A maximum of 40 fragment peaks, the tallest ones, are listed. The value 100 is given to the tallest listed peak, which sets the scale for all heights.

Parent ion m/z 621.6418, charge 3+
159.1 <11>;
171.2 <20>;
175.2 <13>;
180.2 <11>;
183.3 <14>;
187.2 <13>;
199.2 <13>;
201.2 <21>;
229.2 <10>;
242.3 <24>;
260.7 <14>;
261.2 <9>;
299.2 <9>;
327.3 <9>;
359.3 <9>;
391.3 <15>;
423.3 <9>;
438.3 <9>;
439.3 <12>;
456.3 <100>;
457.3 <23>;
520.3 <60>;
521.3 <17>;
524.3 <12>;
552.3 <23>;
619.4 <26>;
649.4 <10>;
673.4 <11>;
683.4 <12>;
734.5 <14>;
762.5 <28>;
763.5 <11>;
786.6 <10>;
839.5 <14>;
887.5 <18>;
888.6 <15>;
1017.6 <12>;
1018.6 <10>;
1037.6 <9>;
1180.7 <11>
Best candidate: VSLDHPIPTGYYPTM(ox)R (confident)
PTMs: oxidation on M15
Elemental formula: C84H127N21O25S
Precursor error: +0.2 ppm
Explained intensity: 41%
Backbone bonds with an ion: 9 of 15
Protein match: Hexamerin 70b (Hex70b, Q6J4Q1)
Protein positions: 284-299
Species: Apis mellifera
Neutral mass: 1861.904 Da
Specificity: one end was not made by the enzyme
Peaks accounted for:
159.1 <11> <a2>;
171.2 <20> <?>;
175.2 <13> <y1>;
180.2 <11> <?>;
183.3 <14> <?>;
187.2 <13> <b2>;
199.2 <13> <?>;
201.2 <21> <?>;
229.2 <10> <?>;
242.3 <24> <?>;
260.7 <14> <y4 2+>;
261.2 <9> <?>;
299.2 <9> <?>;
327.3 <9> <?>;
359.3 <9> <?>;
391.3 <15> <?>;
423.3 <9> <y3>;
438.3 <9> <?>;
439.3 <12> <?>;
456.3 <100> <?>;
457.3 <23> <?>;
520.3 <60> <y4>;
521.3 <17> <y4 isotope>;
524.3 <12> <a5>;
552.3 <23> <b5>;
619.4 <26> <?>;
649.4 <10> <b6>;
673.4 <11> <?>;
683.4 <12> <y5>;
734.5 <14> <a7>;
762.5 <28> <b7>;
763.5 <11> <b7 isotope>;
786.6 <10> <?>;
839.5 <14> <?>;
887.5 <18> <?>;
888.6 <15> <?>;
1017.6 <12> <b10>;
1018.6 <10> <b10 isotope>;
1037.6 <9> <?>;
1180.7 <11> <b11>

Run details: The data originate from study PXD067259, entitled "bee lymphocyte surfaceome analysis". Sample: Apis mellifera. Conditions of this sample: material: hemocytes; extract: cell-surface tryptic shaving peptides. The sample was digested using trypsin. Run on Orbitrap Exploris 240, fragmented with HCD. Fragment masses are of low resolution, good to about 0.5 m/z.